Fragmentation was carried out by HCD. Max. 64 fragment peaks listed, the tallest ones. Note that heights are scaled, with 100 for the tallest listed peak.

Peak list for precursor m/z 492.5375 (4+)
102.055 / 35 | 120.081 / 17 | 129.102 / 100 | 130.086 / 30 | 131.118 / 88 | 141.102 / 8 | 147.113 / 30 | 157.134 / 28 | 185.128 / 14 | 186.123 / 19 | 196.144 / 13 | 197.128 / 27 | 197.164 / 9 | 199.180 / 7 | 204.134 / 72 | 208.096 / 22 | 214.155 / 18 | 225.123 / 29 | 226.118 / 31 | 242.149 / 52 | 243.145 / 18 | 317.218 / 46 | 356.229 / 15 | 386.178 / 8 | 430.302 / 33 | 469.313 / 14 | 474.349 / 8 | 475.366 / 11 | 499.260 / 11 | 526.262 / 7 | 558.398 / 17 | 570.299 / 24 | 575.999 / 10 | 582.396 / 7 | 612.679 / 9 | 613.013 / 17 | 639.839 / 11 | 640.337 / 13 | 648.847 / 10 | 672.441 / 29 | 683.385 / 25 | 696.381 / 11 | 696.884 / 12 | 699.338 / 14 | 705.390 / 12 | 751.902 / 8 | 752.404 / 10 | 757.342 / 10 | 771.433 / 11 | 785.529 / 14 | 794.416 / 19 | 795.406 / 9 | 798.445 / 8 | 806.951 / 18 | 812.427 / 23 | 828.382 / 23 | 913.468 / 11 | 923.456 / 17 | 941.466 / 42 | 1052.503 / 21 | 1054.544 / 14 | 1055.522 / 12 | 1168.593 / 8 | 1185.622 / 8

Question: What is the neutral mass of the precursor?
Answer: The value is 1966.121 Da, the product of (m/z − 1.00728) and 4.

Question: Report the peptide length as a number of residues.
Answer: Residue count: 17.

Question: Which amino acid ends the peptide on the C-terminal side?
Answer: It is lysine (K).

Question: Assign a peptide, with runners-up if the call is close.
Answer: {"LQLAIRNDEELNKLLGK": "99%"}

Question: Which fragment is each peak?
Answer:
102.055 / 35 imm. E | 120.081 / 17 ? | 129.102 / 100 y1-H2O | 130.086 / 30 y1-NH3 | 131.118 / 88 ? | 141.102 / 8 ? | 147.113 / 30 y1 | 157.134 / 28 ? | 185.128 / 14 ? | 186.123 / 19 y2-H2O | 196.144 / 13 ? | 197.128 / 27 ? | 197.164 / 9 ? | 199.180 / 7 ? | 204.134 / 72 y2 | 208.096 / 22 ? | 214.155 / 18 a2 | 225.123 / 29 b2-NH3 | 226.118 / 31 ? | 242.149 / 52 b2 | 243.145 / 18 ? | 317.218 / 46 y3 | 356.229 / 15 internal LNK | 386.178 / 8 internal RND | 430.302 / 33 y4 | 469.313 / 14 internal LNKL | 474.349 / 8 ? | 475.366 / 11 ? | 499.260 / 11 internal IRND | 526.262 / 7 ? | 558.398 / 17 y5 | 570.299 / 24 ? | 575.999 / 10 y15(3+) | 582.396 / 7 ? | 612.679 / 9 ? | 613.013 / 17 ? | 639.839 / 11 b11-NH3(2+) | 640.337 / 13 b11-NH3(2+) isotope | 648.847 / 10 ? | 672.441 / 29 y6 | 683.385 / 25 ? | 696.381 / 11 ? | 696.884 / 12 ? | 699.338 / 14 ? | 705.390 / 12 ? | 751.902 / 8 ? | 752.404 / 10 ? | 757.342 / 10 ? | 771.433 / 11 y13(2+) | 785.529 / 14 y7 | 794.416 / 19 ? | 795.406 / 9 ? | 798.445 / 8 y14-NH3(2+) | 806.951 / 18 y14(2+) | 812.427 / 23 ? | 828.382 / 23 ? | 913.468 / 11 ? | 923.456 / 17 ? | 941.466 / 42 ? | 1052.503 / 21 ? | 1054.544 / 14 ? | 1055.522 / 12 ? | 1168.593 / 8 ? | 1185.622 / 8 ?

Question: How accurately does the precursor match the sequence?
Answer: The expected m/z is 492.5376, making the error -0.1 ppm.

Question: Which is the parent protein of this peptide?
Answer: Histone H2A type 1-D (H2AC7, P20671), residues 84 to 100; number of other genes with the same peptide: 6.

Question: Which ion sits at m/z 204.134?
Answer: m/z 204.134 is identified as y2, representing the last 2 residues (GK), charge 1+.

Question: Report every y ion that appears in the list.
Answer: y1, y2, y3, y4, y5, y6, y7, y13, y14 and y15.